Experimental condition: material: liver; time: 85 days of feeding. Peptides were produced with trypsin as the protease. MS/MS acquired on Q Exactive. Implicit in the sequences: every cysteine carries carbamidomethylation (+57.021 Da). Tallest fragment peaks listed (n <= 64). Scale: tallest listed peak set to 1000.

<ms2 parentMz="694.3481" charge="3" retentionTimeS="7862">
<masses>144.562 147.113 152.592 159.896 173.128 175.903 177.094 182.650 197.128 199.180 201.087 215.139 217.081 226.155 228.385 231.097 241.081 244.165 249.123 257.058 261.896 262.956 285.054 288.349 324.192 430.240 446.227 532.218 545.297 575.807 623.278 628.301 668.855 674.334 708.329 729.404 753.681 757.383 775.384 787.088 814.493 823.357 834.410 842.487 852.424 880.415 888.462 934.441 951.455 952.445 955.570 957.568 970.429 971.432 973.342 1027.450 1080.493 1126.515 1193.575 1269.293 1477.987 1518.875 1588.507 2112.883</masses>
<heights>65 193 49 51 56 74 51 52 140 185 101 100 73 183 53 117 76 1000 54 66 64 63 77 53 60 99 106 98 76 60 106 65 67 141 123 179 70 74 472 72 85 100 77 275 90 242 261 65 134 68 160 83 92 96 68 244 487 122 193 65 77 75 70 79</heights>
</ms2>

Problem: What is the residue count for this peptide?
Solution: Residue count: 19.

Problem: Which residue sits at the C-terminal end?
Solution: K (lysine).

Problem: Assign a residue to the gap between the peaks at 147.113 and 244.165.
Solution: Peak-to-peak difference 97.052; matches proline (P), residue mass 97.053.

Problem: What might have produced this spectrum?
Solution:
1. DEQLHSGLAELLTEVSDPK: 99%

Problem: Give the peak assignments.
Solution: y1+ 147.113 | internal LT-H2O 197.128 | internal AE 201.087 | internal LT 215.139 | a2+ 217.081 | y2-H2O+ 226.155 | internal TE 231.097 | y2+ 244.165 | y4+ 446.227 | y5+ 545.297 | b5+ 623.278 | y6+ 674.334 | y7+ 775.384 | a8+ 852.424 | b8+ 880.415 | y8+ 888.462 | b9+ 951.455 | b10+ 1080.493 | b11+ 1193.575

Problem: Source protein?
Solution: Serpin H1 (serpinh1a, A0A8C4EBU5), residues 96 to 114.

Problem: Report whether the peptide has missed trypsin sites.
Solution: No missed sites.